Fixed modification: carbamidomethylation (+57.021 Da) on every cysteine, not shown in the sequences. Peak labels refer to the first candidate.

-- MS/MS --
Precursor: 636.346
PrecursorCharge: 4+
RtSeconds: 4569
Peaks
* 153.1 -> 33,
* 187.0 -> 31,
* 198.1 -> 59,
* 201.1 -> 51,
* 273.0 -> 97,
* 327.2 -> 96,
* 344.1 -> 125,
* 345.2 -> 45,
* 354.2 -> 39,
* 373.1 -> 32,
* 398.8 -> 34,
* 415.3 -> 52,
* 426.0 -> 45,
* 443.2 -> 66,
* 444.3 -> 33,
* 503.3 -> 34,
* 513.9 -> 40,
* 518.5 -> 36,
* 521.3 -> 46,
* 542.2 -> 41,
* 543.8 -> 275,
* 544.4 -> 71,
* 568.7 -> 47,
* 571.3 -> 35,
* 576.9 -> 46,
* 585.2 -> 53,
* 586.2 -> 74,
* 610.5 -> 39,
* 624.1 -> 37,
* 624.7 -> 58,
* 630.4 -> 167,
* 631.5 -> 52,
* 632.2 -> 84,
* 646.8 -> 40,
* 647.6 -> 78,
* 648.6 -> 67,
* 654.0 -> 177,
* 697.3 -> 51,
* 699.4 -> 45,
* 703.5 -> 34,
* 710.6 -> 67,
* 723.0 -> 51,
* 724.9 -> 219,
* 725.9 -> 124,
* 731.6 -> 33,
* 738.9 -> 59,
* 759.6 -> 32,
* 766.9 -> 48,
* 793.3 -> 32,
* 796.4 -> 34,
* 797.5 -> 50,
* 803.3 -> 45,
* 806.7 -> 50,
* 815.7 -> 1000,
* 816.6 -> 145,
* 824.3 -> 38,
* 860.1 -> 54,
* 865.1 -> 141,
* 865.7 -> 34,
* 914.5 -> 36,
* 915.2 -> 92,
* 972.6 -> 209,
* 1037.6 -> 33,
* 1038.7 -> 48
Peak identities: b2-H2O (198.1), b3 (273.0), a4 (344.1), b4-H2O (354.2), parent-H2O 4+ (632.2), y11 2+ (654.0), b7-H2O (697.3), y12 2+ (710.6), y19 3+ (724.9), y13 2+ (766.9), b8-H2O (796.4), y14 2+ (815.7), y15 2+ (865.1), y16 2+ (914.5), y18 2+ (1037.6)
Proposed peptide: QSGVPMDVVPLLHEPGRPPLTFR [confident, 99%]
Molecular formula: C115H184N32O31S
Backbone bonds with an ion: 9 of 22
Order taken from the database: Q1-G3, M6-D7, H13-R23

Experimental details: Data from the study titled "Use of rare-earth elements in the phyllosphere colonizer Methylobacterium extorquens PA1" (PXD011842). The sample under study is from Methylorubrum extorquens PA1. Cells lysed in 8 M urea by sonication, reduced with TCEP, alkylated with iodoacetamide, trypsin-digested, C18-desalted; nanoLC on a 50 cm EASY-Spray C18 column, Orbitrap Fusion DDA top-speed with HCD and ion-trap MS2. Experimental condition: strain: PA1; material: bacterial cells; setting: in planta (Arabidopsis thaliana phyllosphere). Proteins were proteolysed with trypsin. How were the spectra acquired? On Orbitrap Fusion, using HCD. Fragment masses are of low resolution, good to about 0.5 m/z.